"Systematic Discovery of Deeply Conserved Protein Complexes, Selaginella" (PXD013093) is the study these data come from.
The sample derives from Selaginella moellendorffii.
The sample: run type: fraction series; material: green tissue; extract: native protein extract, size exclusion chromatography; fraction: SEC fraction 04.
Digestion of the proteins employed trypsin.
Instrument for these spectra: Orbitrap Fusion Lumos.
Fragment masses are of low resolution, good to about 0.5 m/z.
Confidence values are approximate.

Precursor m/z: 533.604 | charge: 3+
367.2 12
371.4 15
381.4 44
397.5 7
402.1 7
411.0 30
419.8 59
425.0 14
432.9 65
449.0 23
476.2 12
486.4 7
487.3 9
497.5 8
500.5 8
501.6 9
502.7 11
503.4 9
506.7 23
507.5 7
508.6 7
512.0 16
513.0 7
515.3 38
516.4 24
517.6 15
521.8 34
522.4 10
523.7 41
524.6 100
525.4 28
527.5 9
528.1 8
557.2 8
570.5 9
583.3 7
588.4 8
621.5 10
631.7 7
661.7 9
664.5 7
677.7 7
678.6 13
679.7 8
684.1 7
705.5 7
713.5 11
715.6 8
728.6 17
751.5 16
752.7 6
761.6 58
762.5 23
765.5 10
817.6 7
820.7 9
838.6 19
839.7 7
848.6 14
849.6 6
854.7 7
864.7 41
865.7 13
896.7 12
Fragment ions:
- y7²⁺, 381.4
- b7-H2O²⁺, 411.0
- b7²⁺, 419.8
- y8²⁺, 425.0
- b4, 487.3
- y9²⁺, 506.7
- b9²⁺, 512.0
- y10²⁺, 557.2
- b5-H2O, 570.5
- b5, 588.4
- b12²⁺, 661.7
- y6, 664.5
- b6, 751.5
- b6 isotope, 752.7
- y7, 761.6
- y7 isotope, 762.5
- b7, 838.6
- b7 isotope, 839.7
- y8, 848.6
- y8 isotope, 849.6
Possible identities:
1. HHVLTYSPSEAVMK | highly likely
Cleavages seen: 7 of 13
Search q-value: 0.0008
Measured neutral mass: 1597.790 Da
Residues the ladder does not order: H1-L4, E10-V12, M13-K14